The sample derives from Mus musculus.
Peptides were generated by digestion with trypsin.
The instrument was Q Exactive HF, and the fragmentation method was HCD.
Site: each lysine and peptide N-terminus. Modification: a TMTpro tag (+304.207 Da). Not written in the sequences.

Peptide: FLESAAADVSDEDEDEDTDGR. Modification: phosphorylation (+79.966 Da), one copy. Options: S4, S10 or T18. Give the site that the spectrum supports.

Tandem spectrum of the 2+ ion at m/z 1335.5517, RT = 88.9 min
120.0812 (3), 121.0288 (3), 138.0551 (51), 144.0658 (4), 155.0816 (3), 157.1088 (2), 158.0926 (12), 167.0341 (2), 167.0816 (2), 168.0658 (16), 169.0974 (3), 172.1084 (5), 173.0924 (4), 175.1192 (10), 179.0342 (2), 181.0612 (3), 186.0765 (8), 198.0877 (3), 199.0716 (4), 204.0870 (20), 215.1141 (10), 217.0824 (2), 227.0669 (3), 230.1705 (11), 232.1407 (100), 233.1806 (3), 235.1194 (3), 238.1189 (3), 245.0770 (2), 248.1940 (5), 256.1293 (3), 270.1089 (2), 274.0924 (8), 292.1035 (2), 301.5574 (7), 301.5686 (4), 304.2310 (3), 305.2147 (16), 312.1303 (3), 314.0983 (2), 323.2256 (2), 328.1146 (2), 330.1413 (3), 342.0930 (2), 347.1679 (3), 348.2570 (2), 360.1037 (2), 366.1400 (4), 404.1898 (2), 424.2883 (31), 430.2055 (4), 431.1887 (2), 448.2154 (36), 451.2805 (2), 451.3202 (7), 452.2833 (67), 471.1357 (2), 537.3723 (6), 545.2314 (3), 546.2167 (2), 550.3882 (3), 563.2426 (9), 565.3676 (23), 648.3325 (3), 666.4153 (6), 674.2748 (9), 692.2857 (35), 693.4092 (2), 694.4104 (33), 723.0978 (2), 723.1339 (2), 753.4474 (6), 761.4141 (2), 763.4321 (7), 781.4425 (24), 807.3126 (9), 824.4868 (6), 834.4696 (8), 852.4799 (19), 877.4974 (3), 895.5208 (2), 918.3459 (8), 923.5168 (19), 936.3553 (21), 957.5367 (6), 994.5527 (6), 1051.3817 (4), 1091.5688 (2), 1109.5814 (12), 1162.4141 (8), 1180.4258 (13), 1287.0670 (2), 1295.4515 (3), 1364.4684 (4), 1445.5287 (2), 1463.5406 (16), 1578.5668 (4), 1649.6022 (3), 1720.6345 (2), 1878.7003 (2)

The ion evidence from b4 at 781.4425, b5 at 852.4799 and b6 at 923.5168 matches a modified S10 and not a modification on S4. There is a fit between y4 at 448.2154, y6 at 692.2857 and y8 at 936.3553 and S10, and none between y4 at 448.2154, y6 at 692.2857 and y8 at 936.3553 and T18. The modification lies on S10, hence FLESAAADVS(ph)DEDEDEDTDGR.

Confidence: secure, 99%
Identified fragments:
mz,ion
175.1192,y1
232.1407,y2
347.1679,y3
448.2154,y4
563.2426,y5
692.2857,y6
807.3126,y7
936.3553,y8
1051.3817,y9
1180.4258,y10
1295.4515,y11
452.2833,b1
565.3676,b2
694.4104,b3
781.4425,b4
852.4799,b5
923.5168,b6
994.5527,b7
1109.5814,b8
157.1088,y1-H2O
158.0926,y1-NH3
215.1141,y2-NH3
330.1413,y3-NH3
430.2055,y4-H2O
431.1887,y4-NH3
545.2314,y5-H2O
546.2167,y5-NH3
674.2748,y6-H2O
918.3459,y8-H2O
1162.4141,y10-H2O
1364.4684,y12-H3PO4
1463.5406,y13-H3PO4
1578.5668,y14-H3PO4
1649.6022,y15-H3PO4
1720.6345,y16-H3PO4
1878.7003,y18-H3PO4
763.4321,b4-H2O
834.4696,b5-H2O
1091.5688,b8-H2O
424.2883,a1
537.3723,a2
666.4153,a3
753.4474,a4
824.4868,a5
895.5208,a6
199.0716,internal ES-H2O
217.0824,internal ES
227.0669,internal DE-H2O
245.0770,internal DE
342.0930,internal DED-H2O
360.1037,internal DED
120.0812,F immonium
305.2147,intact tag